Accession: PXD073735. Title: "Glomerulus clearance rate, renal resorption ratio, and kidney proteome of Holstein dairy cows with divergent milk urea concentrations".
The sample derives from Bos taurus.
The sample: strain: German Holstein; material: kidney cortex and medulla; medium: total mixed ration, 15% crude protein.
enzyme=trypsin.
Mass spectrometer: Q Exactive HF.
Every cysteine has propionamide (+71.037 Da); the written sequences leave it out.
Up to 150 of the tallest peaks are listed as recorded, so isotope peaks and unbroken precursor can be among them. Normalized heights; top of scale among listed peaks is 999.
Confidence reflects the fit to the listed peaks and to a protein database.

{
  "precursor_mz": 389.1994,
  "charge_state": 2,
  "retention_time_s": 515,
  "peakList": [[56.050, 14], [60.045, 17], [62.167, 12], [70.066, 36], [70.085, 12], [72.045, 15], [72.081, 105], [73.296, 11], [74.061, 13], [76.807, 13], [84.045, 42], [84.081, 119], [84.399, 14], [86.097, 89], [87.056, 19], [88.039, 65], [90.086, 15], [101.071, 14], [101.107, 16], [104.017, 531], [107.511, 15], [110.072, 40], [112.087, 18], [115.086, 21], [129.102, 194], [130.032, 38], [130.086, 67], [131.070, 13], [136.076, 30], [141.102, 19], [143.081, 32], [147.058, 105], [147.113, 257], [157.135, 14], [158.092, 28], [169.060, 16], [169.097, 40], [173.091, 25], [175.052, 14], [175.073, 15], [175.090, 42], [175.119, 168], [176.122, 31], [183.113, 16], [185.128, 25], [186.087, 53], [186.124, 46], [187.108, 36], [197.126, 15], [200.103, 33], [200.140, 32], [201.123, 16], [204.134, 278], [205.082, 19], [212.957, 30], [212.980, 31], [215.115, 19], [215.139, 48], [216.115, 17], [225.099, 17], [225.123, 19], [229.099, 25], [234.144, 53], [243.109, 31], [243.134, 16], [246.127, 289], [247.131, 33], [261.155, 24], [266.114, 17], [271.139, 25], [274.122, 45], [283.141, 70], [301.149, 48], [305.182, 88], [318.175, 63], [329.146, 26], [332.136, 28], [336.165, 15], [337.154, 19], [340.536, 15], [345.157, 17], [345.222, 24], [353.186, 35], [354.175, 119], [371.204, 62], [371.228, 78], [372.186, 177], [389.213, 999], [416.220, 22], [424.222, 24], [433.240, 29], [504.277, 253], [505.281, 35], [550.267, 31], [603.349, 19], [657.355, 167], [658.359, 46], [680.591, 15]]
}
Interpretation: CVAQASK (confidence 0.99)
Calculated monoisotopic mass: 776.3851 Da | Precursor mass error: -1.1 ppm | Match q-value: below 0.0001 | From protein: 26S proteasome non-ATPase regulatory subunit 11 (PSMD11, Q2KI42) | Residues: 289-295 | Taxon: Bos taurus | Neutral mass: 776.384 Da | Residues whose order the peaks leave open: none
Peak labels: [(246.127, "a2+"), (147.113, "y1+"), (504.277, "y5+"), (129.102, "y1-H2O+"), (84.081, "immonium K-NH3"), (72.081, "immonium V"), (147.058, "a1+"), (305.182, "y3+"), (130.086, "y1-NH3+"), (234.144, "y2+"), (274.122, "b2+"), (84.045, "immonium Q-NH3"), (505.281, "y5+ 13C"), (247.131, "a2+ 13C"), (433.240, "y4+"), (271.139, "AQA internal"), (603.349, "y6+"), (345.157, "b3+"), (60.045, "immonium S"), (101.107, "immonium K"), (101.071, "immonium Q")]